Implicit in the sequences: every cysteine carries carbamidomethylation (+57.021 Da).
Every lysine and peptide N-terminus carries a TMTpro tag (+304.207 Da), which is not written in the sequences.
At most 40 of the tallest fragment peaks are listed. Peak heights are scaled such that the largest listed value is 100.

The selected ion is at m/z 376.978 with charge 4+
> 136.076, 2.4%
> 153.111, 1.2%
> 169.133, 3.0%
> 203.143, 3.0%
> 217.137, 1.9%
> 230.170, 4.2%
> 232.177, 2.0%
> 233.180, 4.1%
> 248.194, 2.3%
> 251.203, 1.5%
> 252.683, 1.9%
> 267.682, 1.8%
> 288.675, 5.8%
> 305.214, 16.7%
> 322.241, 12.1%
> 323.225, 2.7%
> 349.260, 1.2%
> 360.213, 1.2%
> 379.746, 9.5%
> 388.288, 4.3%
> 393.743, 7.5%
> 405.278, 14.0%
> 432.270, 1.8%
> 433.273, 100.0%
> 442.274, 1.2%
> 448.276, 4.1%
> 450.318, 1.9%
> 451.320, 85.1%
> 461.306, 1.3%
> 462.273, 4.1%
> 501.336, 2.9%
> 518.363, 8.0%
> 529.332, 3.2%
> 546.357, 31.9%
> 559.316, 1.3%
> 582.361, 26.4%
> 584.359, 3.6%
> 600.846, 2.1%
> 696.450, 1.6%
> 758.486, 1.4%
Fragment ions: 451.320 = y1 +K, 582.361 = y2 +M, 360.213 = y3^2 +H, 288.675 = b2^2 +RD, 393.743 = b4^2 +PL, 462.273 = b5^2 +H, 559.316 = b2-17, 305.214 = intact tag
Matches:
#1 RDPLHMK	almost certain, 99%
Molecular formula: C54[13C]14H115N15[15N]4O16S
Theoretical neutral mass: 1503.8841 Da
Protein: NAD(P)H oxidoreductase RTN4IP1, mitochondrial (Rtn4ip1, Q924D0)
Organism: Mus musculus
Precursor neutral mass: 1503.883 Da

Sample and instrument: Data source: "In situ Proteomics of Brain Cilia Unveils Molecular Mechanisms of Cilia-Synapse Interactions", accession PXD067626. The sample material stems from Mus musculus. The sample: extract: streptavidin-enriched biotinylated proteins; fraction: fraction 9. Cleaved with trypsin. Fragmented using HCD.